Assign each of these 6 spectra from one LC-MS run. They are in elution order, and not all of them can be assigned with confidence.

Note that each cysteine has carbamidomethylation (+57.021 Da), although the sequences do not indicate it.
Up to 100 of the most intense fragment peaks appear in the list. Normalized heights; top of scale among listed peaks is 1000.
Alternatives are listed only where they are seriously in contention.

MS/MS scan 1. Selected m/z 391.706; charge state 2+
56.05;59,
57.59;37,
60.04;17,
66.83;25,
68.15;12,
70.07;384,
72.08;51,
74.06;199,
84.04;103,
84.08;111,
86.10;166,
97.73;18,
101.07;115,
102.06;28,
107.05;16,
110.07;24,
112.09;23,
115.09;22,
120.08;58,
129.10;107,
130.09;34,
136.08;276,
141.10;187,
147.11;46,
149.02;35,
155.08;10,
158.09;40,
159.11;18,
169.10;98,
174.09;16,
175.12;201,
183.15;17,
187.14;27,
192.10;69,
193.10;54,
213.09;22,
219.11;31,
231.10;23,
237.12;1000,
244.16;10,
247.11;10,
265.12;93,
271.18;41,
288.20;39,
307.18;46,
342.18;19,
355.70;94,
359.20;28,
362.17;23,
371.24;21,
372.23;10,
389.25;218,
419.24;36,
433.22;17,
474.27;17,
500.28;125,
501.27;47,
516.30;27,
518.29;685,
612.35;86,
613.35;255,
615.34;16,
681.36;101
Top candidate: TPPGADPK - 35%
Assigned peaks: imm(P) at 70.07; a1 at 74.06; imm(K-NH3) at 84.08; y1-H2O at 129.10; y7 at 681.36; y1 at 147.11; y1-NH3 at 130.09; y2 at 244.16

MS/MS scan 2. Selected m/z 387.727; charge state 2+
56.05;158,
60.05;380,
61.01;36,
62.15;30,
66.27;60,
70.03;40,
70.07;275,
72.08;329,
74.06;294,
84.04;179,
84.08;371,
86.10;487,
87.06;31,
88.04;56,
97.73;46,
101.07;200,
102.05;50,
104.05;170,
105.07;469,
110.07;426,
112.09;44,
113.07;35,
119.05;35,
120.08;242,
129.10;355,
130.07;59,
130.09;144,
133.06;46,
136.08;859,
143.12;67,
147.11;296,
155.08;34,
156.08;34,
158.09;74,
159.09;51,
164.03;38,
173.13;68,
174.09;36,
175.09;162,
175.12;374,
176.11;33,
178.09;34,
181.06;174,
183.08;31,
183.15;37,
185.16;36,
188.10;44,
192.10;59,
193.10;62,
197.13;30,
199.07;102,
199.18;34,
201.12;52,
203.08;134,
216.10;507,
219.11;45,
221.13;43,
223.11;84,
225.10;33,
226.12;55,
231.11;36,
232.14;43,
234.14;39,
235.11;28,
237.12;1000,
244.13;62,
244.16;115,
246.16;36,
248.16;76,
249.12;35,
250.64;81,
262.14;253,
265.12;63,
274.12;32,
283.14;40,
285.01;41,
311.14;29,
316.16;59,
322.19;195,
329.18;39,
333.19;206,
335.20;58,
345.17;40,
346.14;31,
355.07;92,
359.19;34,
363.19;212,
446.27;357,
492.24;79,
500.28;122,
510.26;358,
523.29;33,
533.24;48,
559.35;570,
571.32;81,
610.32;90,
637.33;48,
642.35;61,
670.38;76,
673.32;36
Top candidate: SQLLTGR - 65%
Assigned peaks: y5 at 559.35; b2 at 216.10; imm(L/I) at 86.10; a1 at 60.05; y1 at 175.12; y4 at 446.27; imm(T) at 74.06; y3 at 333.19; imm(Q) at 101.07; imm(Q-NH3) at 84.04; b2-NH3 at 199.07; y6-NH3 at 670.38; y1-NH3 at 158.09; y3-NH3 at 316.16; y6-H2O(2+) at 335.20; imm(R-NH3) at 112.09; a2 at 188.10; y2 at 232.14; b3 at 329.18
Further peaks fit a co-eluting peptide: MAAPIDR (2+, m/z 387.20): b2 at 203.08; b3 at 274.12; y4 at 500.28; y5 at 571.32; y6 at 642.35

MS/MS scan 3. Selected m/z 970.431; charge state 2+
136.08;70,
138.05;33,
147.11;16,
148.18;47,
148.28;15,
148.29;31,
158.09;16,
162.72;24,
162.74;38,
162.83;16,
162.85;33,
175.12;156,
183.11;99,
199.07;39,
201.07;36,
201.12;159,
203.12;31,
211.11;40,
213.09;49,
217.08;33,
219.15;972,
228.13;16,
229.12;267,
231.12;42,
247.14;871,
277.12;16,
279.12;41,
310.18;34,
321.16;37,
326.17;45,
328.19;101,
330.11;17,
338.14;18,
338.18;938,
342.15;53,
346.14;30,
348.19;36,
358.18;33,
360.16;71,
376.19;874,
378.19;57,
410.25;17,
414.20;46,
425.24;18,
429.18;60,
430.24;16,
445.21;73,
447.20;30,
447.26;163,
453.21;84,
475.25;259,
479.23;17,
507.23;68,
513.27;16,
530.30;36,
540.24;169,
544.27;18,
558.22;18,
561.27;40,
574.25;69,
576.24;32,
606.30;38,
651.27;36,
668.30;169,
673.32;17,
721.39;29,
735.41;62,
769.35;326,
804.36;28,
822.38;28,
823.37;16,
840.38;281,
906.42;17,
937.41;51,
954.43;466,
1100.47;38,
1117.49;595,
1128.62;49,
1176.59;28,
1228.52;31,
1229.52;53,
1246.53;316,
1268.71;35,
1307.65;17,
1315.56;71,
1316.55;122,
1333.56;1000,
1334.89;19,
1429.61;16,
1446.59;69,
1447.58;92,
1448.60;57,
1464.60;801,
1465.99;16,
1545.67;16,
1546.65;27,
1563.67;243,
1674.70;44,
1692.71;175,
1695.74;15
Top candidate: no confident match
A peptide near this m/z would explain some peaks: FVEVMSEYNATQSDYR (2+, m/z 969.93): y1 at 175.12; b2 at 247.14; y2 at 338.18; b3 at 376.19; y3 at 453.21; b4 at 475.25; y4 at 540.24; b5 at 606.30; y5 at 668.30; y6 at 769.35; y7 at 840.38; y8 at 954.43; y9 at 1117.49; y10 at 1246.53; y11 at 1333.56; y12 at 1464.60; y13 at 1563.67; y14 at 1692.71

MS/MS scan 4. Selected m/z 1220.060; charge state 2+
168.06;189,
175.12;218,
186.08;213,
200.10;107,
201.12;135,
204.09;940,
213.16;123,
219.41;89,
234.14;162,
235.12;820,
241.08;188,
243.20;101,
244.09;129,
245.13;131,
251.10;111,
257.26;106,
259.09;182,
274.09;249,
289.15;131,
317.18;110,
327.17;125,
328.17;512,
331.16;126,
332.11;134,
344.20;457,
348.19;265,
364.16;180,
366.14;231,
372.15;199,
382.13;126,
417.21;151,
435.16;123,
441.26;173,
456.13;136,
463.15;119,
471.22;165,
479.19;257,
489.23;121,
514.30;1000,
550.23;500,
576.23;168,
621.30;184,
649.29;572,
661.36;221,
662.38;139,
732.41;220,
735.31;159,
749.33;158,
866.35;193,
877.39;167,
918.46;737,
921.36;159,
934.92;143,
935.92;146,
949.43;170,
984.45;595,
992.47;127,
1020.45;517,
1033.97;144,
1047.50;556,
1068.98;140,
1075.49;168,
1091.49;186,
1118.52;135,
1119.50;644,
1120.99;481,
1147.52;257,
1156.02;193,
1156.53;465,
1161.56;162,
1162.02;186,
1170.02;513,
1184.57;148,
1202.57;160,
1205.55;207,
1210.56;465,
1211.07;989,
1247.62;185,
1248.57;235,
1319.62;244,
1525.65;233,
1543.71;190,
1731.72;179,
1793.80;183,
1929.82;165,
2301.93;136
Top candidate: unassigned

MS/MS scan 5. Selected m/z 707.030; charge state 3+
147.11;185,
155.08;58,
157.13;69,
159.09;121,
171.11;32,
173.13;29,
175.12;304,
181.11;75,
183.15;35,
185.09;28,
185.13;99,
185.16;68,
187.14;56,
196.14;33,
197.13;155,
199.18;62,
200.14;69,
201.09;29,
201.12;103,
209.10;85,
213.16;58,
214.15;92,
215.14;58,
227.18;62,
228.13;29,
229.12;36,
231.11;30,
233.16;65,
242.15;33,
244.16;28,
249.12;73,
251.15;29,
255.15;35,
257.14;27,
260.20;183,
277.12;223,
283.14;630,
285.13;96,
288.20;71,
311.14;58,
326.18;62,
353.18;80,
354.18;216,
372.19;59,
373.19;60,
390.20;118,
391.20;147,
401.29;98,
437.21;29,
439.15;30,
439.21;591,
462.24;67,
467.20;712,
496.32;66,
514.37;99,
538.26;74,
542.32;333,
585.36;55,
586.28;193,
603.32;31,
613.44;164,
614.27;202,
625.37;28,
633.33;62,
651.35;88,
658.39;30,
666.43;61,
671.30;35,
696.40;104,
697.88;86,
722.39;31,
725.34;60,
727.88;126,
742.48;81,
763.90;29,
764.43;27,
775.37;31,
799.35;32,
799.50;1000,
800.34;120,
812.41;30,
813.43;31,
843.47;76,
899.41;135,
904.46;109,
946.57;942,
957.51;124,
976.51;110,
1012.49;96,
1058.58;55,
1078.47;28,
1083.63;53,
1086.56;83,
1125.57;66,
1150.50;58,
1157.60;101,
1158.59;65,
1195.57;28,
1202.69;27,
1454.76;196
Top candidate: no reliable match

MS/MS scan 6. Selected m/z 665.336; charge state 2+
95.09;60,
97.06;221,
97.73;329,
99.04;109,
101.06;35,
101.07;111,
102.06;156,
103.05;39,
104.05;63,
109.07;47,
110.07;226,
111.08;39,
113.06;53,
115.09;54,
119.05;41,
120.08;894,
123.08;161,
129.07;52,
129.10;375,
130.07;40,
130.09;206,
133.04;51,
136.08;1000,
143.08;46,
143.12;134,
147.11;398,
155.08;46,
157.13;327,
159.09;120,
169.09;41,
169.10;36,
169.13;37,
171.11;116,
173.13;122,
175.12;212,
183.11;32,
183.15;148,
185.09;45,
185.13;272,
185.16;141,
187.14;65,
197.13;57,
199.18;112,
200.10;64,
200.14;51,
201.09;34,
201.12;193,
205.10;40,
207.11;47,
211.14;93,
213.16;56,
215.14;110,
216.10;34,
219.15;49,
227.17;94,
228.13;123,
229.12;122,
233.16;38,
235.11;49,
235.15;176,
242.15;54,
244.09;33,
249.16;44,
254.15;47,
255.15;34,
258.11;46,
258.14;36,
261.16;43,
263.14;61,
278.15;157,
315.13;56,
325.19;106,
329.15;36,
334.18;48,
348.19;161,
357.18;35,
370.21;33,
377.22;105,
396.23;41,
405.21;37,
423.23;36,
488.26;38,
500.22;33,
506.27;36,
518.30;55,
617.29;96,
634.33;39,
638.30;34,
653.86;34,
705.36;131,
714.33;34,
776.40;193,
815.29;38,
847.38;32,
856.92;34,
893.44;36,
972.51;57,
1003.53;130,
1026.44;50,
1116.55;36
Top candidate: unassigned

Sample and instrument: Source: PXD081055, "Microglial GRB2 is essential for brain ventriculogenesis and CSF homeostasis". Species sampled: Mus musculus. The study asks how loss of the adaptor protein GRB2 in microglia affects brain development and cerebrospinal fluid homeostasis. Whole brains from control (Grb2 fl/fl) mice and hydrocephalic mice with microglia-specific Grb2 deletion (Cx3cr1-Cre Grb2 fl/fl) were compared by label-free proteomics. Recorded for this sample: material: whole brain; genotype: microglia-specific Grb2 knockout (Cx3cr1-Cre Grb2 fl/fl); health: hydrocephalus. Proteolysis: trypsin. The measurements used Q Exactive Plus as the mass spectrometer and HCD for fragmentation.